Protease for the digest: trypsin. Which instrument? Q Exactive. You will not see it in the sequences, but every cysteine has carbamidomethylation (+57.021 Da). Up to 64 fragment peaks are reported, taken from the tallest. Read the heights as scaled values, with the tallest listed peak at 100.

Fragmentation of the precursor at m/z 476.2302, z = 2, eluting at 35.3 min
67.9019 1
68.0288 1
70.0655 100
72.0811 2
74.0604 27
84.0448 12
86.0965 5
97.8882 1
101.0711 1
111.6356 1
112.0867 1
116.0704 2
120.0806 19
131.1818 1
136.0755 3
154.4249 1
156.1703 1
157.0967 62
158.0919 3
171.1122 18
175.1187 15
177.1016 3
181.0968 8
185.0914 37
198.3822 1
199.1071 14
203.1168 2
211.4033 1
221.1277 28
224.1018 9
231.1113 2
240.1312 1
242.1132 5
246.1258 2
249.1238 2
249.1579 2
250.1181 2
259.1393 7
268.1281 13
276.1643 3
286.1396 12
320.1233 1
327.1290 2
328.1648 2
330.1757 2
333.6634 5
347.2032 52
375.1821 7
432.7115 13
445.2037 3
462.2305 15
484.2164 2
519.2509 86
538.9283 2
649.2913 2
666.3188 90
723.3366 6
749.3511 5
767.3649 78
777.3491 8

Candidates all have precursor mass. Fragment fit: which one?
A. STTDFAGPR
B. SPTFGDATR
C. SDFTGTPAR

Answer: B

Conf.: 99%
Identified fragments: immonium P 70.07; y(6)+ 666.32; y(5)+ 519.25; y(7)+ 767.36; a(2)+ 157.10; y(3)+ 347.20; b(2)+ 185.09; int TF-CO 221.13; immonium T 74.06; immonium F 120.08; int PT-CO 171.11; y(4)+ 462.23; y(1)+ 175.12; int PT 199.11; y(8)++ 432.71; b(3)-H2O+ 268.13; b(3)+ 286.14; int PT-H2O 181.10; y(2)-NH3+ 259.14; y(7)-H2O++ 375.18; y(7)-H2O+ 749.35; y(6)++ 333.66; y(4)-NH3+ 445.20; y(1)-NH3+ 158.09; y(2)+ 276.16; y(3)-NH3+ 330.18; int TF-H2O 231.11; int TF 249.12; y(6)-NH3+ 649.29; immonium R-NH3 112.09; int FGD 320.12